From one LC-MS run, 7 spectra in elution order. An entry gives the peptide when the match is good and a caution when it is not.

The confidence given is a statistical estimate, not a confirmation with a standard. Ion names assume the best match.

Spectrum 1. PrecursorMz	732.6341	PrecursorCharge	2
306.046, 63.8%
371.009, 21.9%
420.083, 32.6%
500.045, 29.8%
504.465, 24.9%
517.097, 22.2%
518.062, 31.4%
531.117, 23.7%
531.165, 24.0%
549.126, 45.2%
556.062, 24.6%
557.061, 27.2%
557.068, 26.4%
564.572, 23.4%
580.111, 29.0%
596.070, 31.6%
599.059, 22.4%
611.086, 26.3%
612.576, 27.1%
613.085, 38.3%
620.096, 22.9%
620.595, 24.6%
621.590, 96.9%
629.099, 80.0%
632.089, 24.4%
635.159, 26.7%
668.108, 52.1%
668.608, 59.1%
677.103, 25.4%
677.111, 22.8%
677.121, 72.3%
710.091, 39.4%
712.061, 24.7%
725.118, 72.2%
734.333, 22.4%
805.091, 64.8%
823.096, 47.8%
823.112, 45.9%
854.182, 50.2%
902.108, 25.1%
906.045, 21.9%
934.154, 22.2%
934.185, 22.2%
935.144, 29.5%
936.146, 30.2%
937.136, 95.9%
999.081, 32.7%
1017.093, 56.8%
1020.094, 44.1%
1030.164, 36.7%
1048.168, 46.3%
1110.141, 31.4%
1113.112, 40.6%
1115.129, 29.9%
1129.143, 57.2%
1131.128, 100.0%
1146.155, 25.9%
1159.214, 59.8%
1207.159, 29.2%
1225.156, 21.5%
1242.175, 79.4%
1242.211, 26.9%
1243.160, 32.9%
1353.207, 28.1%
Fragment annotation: none made
Suggested sequence: unassigned

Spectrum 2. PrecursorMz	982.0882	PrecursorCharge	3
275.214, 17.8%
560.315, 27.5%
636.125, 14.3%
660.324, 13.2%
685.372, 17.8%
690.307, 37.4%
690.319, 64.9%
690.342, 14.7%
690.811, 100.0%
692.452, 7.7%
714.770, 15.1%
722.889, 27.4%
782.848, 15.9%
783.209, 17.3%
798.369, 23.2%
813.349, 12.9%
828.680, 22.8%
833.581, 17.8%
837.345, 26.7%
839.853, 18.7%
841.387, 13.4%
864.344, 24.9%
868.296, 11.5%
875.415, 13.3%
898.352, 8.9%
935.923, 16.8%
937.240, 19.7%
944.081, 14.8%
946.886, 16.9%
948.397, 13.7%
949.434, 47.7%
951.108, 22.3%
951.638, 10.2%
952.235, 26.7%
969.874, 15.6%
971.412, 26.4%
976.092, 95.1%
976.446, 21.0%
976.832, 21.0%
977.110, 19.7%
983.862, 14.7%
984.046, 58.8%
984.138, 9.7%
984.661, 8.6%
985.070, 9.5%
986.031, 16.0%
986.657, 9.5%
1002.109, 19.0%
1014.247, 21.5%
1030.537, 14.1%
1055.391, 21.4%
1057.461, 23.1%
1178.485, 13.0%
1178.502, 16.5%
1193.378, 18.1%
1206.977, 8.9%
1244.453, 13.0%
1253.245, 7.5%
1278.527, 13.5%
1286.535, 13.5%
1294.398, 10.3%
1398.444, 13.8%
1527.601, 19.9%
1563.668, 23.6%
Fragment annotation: none made
Suggested sequence: no confident match

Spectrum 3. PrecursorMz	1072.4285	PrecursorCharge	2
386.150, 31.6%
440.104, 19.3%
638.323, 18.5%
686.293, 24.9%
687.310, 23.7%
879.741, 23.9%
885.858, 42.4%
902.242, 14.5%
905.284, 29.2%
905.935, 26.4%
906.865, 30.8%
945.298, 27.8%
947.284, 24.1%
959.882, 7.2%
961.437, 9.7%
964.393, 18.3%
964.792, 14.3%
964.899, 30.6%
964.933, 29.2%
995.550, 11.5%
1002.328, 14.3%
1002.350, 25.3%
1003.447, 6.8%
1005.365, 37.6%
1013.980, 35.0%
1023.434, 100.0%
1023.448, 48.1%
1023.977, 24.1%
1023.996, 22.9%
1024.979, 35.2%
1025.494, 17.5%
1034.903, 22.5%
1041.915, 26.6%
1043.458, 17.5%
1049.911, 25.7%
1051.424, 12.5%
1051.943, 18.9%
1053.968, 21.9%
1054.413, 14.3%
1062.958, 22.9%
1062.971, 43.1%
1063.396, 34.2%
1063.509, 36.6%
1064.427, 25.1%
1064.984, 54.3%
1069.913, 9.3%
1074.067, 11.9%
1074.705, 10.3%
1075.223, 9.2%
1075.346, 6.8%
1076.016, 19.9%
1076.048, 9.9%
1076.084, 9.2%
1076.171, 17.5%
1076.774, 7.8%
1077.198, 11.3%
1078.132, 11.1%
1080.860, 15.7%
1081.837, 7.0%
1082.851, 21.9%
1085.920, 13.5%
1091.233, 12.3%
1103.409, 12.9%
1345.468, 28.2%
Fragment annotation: none made
Suggested sequence: no peptide assigned

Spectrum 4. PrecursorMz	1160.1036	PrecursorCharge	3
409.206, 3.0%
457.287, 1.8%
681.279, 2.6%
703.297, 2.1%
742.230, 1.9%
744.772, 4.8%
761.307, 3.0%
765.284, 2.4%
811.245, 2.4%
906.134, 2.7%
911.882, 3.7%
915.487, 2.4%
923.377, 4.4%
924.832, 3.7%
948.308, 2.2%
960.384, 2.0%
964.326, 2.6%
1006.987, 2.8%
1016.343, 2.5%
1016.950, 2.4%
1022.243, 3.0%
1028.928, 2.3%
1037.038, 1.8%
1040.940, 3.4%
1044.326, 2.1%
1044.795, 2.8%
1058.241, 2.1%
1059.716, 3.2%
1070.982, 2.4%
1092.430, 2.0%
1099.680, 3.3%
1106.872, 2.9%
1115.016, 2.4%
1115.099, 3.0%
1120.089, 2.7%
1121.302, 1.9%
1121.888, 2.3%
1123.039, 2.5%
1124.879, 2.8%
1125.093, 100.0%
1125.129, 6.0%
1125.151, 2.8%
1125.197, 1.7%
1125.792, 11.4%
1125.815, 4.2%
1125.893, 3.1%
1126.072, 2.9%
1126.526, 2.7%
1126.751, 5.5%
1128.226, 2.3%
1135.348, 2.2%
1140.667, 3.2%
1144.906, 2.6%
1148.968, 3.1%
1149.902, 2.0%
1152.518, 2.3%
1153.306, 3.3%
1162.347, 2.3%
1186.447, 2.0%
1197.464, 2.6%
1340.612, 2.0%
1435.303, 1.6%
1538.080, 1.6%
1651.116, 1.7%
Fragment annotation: none made
Suggested sequence: unassigned

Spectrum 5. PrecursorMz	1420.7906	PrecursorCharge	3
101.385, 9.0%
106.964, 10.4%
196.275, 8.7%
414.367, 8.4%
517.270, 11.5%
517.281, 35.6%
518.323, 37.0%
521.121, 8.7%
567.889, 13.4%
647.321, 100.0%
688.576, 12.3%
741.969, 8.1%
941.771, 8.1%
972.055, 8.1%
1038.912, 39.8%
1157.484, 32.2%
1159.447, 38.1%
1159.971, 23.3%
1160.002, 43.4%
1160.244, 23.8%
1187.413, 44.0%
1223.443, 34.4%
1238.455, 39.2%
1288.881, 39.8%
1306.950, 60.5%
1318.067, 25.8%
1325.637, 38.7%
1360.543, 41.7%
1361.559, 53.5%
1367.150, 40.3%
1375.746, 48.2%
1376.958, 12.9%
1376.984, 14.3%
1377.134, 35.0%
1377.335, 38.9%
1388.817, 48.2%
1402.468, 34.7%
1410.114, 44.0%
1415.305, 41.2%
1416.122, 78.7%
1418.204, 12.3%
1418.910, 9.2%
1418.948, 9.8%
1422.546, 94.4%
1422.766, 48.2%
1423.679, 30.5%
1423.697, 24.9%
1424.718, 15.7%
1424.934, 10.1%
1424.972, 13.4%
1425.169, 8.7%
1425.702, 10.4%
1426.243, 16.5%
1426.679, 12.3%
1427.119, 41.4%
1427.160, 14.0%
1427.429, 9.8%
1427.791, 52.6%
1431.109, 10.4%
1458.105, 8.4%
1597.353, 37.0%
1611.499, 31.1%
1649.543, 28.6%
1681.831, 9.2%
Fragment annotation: none made
Suggested sequence: unknown

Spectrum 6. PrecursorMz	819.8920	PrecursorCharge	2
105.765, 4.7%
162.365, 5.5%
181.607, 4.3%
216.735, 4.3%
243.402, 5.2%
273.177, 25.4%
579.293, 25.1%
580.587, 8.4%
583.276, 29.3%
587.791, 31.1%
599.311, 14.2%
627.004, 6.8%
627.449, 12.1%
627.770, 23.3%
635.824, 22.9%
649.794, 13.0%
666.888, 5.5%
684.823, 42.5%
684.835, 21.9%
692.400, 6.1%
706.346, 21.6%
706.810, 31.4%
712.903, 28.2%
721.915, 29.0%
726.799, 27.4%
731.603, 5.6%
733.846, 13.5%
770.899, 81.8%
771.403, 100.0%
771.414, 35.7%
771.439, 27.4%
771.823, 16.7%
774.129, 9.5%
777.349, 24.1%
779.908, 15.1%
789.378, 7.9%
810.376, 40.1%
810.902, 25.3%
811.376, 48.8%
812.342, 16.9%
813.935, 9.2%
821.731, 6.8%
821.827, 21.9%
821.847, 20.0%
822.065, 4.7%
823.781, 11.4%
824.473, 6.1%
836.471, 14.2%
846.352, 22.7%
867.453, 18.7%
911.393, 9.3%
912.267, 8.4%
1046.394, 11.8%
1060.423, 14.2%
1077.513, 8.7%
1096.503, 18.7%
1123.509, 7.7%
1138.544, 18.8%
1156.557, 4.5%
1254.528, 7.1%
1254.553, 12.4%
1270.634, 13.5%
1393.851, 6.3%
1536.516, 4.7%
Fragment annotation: none made
Suggested sequence: unidentified

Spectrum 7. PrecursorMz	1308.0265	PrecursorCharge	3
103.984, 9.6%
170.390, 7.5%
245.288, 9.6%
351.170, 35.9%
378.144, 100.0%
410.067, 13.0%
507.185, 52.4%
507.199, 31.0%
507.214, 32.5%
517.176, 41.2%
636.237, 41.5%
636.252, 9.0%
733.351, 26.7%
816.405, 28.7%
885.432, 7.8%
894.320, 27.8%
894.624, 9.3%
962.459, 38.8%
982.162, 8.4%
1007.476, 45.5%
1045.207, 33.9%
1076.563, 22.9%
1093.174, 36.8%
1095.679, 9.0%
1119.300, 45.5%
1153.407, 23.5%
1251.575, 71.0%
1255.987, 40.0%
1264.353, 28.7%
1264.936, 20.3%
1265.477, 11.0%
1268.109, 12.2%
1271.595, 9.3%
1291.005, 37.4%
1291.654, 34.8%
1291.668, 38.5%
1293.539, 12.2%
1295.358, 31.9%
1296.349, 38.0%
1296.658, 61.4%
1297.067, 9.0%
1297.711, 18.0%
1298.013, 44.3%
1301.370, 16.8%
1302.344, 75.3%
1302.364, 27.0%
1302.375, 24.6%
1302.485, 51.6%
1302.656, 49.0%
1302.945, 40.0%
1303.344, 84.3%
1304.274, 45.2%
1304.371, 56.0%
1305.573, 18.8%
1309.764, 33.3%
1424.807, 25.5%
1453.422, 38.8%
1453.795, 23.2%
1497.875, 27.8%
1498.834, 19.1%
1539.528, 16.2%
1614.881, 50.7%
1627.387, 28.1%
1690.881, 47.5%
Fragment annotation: none made
Suggested sequence: unidentified

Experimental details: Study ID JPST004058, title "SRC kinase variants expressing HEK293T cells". Taxon: Homo sapiens. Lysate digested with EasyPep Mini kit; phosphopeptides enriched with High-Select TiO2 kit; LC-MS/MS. Experimental condition: strain: HEK293T; material: cell lysate; extract: TiO2 phosphopeptide enrichment; genotype: GFP only (control). Digestion enzyme: trypsin.